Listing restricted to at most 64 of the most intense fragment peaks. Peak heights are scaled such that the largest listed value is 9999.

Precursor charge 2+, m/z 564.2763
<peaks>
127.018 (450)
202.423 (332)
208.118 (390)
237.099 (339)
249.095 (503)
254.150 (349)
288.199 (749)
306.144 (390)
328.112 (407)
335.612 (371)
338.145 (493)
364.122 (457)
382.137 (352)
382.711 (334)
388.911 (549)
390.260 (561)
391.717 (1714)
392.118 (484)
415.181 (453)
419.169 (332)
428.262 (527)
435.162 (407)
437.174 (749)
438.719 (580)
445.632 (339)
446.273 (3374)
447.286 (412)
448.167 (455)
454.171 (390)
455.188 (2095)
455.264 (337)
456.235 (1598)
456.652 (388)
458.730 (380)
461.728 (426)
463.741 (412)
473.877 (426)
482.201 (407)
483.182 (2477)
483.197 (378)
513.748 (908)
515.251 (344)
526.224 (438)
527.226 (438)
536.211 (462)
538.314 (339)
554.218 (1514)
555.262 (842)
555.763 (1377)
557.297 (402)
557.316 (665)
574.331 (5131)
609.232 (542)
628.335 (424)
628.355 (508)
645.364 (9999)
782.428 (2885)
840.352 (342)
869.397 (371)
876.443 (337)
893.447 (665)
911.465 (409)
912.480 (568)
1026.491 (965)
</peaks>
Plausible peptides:
1. TDEHAQGTLR (prob. 99%)
Chemical formula: C45H74N16O18 | Bond coverage: 7 of 9 | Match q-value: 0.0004 | Protein: Glucagon receptor (GCGR, P47871)
Peaks accounted for:
288.199: y_2
446.273: y_4
574.331: y_5
645.364: y_6
782.428: y_7
391.717: y_7^2
911.465: y_8
456.235: y_8^2
1026.491: y_9
513.748: y_9^2
483.182: b_4
554.218: b_5
840.352: b_8
428.262: y_4-H2O
557.297: y_5-NH3
628.335: y_6-NH3
382.711: y_7-H2O^2
893.447: y_8-H2O
328.112: b_3-H2O
536.211: b_5-H2O
455.188: a_4
526.224: a_5
555.262: precursor-H2O^2
555.763: precursor-NH3^2
338.145: int(EHA)
364.122: int(DEH-H2O)
382.137: int(DEH)

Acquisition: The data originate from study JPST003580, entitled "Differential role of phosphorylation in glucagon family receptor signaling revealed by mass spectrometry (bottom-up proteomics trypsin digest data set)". The specimen is from Homo sapiens. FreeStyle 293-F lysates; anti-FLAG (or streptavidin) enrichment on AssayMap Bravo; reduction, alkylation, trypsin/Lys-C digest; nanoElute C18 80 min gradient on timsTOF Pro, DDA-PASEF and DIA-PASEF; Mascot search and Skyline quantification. The digest was prepared with trypsin.